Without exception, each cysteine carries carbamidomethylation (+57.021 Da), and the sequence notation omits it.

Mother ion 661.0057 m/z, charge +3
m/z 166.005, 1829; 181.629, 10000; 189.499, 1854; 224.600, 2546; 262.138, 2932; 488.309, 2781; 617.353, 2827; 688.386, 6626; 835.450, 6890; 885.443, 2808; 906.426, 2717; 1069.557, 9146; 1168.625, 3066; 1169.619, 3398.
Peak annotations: 262.138 (y2) | 488.309 (y4) | 617.353 (y5) | 688.386 (y6) | 835.450 (y7) | 885.443 (y15(2+)) | 1069.557 (y9) | 1168.625 (y10) | 1169.619 (y10 13C)
Peptide: NPTTYHVVSFFAELLDK
Posterior probability: 0.99
PTMs: none
Elemental formula: C93H137N21O27
Precursor error: -2.0 ppm
Matched intensity: 68%
Protein: Vacuolar aminopeptidase 1 (APE1, P14904)
Protein's organism: Saccharomyces cerevisiae
Observed mass: 1979.995 Da

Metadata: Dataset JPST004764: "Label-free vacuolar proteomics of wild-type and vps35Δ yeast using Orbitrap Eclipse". Organism(s): Saccharomyces cerevisiae. Conditions of this sample: strain: BY4741; material: isolated vacuoles; genotype: vps35 deletion; time: stationary phase. Proteolysis: trypsin. Instrument = Orbitrap Eclipse; fragmentation = HCD.